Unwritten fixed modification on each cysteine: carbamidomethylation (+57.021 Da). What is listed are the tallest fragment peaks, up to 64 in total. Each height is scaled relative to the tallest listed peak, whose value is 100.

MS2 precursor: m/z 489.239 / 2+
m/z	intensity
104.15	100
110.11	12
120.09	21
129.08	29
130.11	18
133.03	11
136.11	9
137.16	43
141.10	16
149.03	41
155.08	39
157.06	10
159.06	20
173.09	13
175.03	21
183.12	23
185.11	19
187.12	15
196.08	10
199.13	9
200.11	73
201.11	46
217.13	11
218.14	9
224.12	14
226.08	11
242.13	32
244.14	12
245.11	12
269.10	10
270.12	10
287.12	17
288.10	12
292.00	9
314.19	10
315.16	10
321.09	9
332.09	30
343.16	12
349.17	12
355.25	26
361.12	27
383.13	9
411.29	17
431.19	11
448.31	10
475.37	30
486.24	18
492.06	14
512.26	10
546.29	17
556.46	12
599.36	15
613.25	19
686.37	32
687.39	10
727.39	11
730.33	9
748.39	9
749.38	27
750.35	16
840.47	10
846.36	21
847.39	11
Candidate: MCSLMLSK[Label:13C(6)15N(2)]
Conf.: 99%
Molecular formula: C33[13C]6H72N8[15N]2O12S3; Explained intensity: 24%; Cleavages seen: 7 of 7; From protein: Eukaryotic translation initiation factor 4 gamma 2 (EIF4G2, P78344); Residues: 281-288
Fragment annotation: y1 (155.08); y2 (242.13); y3 (355.25); y4 (486.24); y5 (599.36); y6 (686.37); y7 (846.36); b2 (292.00); y1-H2O (137.16); y2-H2O (224.12); b3-H2O (361.12); y6 M+1 (687.39); y7 M+1 (847.39)

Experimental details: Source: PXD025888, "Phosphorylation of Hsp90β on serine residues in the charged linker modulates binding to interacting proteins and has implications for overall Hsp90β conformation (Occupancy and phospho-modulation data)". Organism of origin: Homo sapiens. Measured on Orbitrap Fusion. Fragment m/z values are accurate only to about 0.5.